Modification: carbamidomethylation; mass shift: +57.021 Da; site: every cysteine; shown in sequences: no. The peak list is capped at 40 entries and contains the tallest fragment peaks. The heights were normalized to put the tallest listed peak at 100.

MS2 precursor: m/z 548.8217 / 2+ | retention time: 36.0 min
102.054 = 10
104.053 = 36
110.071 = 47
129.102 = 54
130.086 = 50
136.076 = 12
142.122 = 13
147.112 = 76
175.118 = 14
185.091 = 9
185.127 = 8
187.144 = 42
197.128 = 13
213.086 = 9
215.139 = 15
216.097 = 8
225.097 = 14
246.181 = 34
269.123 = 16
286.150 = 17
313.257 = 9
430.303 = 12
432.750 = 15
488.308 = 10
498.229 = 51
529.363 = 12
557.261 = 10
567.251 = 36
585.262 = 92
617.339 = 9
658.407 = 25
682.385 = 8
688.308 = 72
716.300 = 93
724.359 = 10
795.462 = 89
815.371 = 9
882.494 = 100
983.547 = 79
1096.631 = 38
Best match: ITSHEVLGLK, very strong, 99%
Precursor mass error: +0.0 ppm
Cleavages seen: 7 of 9
From protein: Acetyl-coenzyme A carboxylase carboxyl transferase subunit alpha (accA, A0AA87TFQ8)
Position in protein: 242-251
Precursor neutral mass: 1095.629 Da
Residues the ladder does not order: L7-L9
Assignments:
147.112 → y1+
430.303 → y4+
529.363 → y5+
658.407 → y6+
795.462 → y7+
882.494 → y8+
983.547 → y9+
215.139 → b2+
129.102 → y1-H2O+
130.086 → y1-NH3+
432.750 → y8-H2O++
197.128 → b2-H2O+
187.144 → a2+
1096.631 → precursor+
225.097 → internal SH
102.054 → imm(E)
110.071 → imm(H)
Probable second peptide in the scan: ERPDSMVNTEM(ox)TTGHIEVK/4 at m/z 548.26, with y2+ 246.181, b2+ 286.150, b4+ 498.229, b5+ 585.262, y6+ 682.385, b6+ 716.300, b7+ 815.371

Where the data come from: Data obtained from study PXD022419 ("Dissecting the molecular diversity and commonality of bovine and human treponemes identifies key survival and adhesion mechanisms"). Recorded for this sample: material: cell pellet. The sample was digested using trypsin. Recorded on Q Exactive.